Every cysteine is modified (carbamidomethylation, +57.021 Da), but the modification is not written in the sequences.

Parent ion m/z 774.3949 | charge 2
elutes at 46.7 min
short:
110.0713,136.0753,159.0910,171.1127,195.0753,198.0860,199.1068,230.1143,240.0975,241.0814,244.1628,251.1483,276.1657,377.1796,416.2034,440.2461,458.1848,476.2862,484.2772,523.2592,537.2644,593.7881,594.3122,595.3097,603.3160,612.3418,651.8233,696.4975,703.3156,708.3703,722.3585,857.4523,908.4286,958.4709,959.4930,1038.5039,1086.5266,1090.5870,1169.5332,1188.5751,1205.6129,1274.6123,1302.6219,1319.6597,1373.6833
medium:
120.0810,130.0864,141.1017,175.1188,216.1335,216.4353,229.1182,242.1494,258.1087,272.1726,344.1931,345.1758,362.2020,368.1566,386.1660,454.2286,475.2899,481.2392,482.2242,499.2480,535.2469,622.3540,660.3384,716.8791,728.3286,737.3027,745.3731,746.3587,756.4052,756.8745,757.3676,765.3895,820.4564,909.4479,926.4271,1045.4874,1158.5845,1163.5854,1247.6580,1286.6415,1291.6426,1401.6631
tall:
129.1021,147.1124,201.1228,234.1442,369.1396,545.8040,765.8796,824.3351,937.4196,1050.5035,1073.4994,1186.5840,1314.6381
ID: DINDNRPTFLQSK
Chance of being right: 0.99
Competing matches: none close
Formula: C66H106N20O23
Calculated monoisotopic mass: 1546.7740 Da
Bond coverage: 10 of 12
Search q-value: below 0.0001
Source protein: Cadherin-17 (Cdh17, Q9R100)
Location: 117-129
Protein's organism: Mus musculus
Residues the ladder does not order: N5-R6, P7-T8
Fragment matches:
prec-17^2	765.8796
y2	234.1442
a2	201.1228
b10	1186.5840
y1-18	129.1021
b11	1314.6381
y9^2	545.8040
y1	147.1124
b9	1073.4994
y3-17	345.1758
prec-18^2	765.3895
y12^2	716.8791
y3	362.2020
y3-18	344.1931
a10	1158.5845
b6	728.3286
b2	229.1182
y1-17	130.0864
y2-18	216.1335
y7	820.4564
y4	475.2899
y11^2	660.3384
a11	1286.6415
b12	1401.6631
b8	926.4271
y5	622.3540
imm. F	120.0810
internal LQ	242.1494
y11	1319.6597
y9	1090.5870
y10	1205.6129
b8-18	908.4286
a12	1373.6833
y11-17^2	651.8233
y10-18^2	594.3122
b10^2	593.7881
y11-17	1302.6219
internal PT-28	171.1127
b4	458.1848
y12-17^2	708.3703
y10^2	603.3160
internal PT	199.1068
Probably co-isolated: QEQILLSSDSASDR, 2+, precursor 774.88. Ions: y1 175.1188, b2 258.1087, y3 377.1796, b3 386.1660, b4 499.2480, y5 535.2469, y7 737.3027, y8 824.3351, y9 937.4196, y10 1050.5035, y11 1163.5854, y12 1291.6426

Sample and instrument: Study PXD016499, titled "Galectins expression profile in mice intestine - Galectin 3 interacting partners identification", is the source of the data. organism=Mus musculus. Experimental condition: strain: C57BL/6; material: jejunum enterocytes. The digestion used trypsin. Precursor fragmentation: HCD.